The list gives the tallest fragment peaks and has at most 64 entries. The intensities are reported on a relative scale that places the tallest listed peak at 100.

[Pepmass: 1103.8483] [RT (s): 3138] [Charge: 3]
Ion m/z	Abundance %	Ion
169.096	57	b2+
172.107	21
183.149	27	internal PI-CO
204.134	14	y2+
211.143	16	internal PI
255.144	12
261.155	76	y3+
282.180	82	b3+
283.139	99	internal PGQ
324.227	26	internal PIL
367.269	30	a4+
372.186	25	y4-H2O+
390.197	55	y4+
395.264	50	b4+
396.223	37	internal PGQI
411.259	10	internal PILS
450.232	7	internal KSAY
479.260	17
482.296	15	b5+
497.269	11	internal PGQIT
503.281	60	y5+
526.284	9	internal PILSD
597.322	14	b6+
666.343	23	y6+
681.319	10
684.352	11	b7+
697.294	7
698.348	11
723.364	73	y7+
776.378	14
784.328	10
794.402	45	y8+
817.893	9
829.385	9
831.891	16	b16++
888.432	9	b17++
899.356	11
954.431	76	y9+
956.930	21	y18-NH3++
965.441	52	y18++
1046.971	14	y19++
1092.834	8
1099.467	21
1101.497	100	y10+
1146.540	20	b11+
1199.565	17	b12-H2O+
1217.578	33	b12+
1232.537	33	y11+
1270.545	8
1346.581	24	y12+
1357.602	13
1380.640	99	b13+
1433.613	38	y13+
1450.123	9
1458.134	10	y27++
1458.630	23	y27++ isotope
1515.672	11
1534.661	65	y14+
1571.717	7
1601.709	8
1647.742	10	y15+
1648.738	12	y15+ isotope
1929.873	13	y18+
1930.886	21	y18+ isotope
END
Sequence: APILSDSSC[Carbamidomethyl]KSAYPGQITSNMFC[Carbamidomethyl]AGYLEGGK [0.99]
PTMs: carbamidomethylation on C9 and carbamidomethylation on C23 | Theoretical neutral mass: 3308.5152 Da | Bond coverage: 23 of 30 | Source protein: Serine protease 1 (PRSS1, P00760) | Protein positions: 163-193 | Taxon: Bos taurus | Precursor neutral mass: 3308.523 Da

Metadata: Origin (species): Mycolicibacterium smegmatis. FLAG pull-downs were used to find interaction partners of the essential transcription factor CarD and of ApeB in Mycobacterium smegmatis. Eluates from CarD-FLAG, ApeB-FLAG and untagged wild-type strains were analysed at exponential and stationary growth phase, one run each. Experimental condition: material: cells; genotype: ApeB-FLAG; treatment: anhydrotetracycline induction; dose: 10 ng/mL anhydrotetracycline; time: stationary phase (24 h); medium: Middlebrook 7H9 with 0.2% glycerol and 0.05% Tween 80; extract: anti-FLAG immunoprecipitation eluate. The sample was digested using trypsin. The instrument was Orbitrap Fusion Lumos, and the fragmentation method was HCD.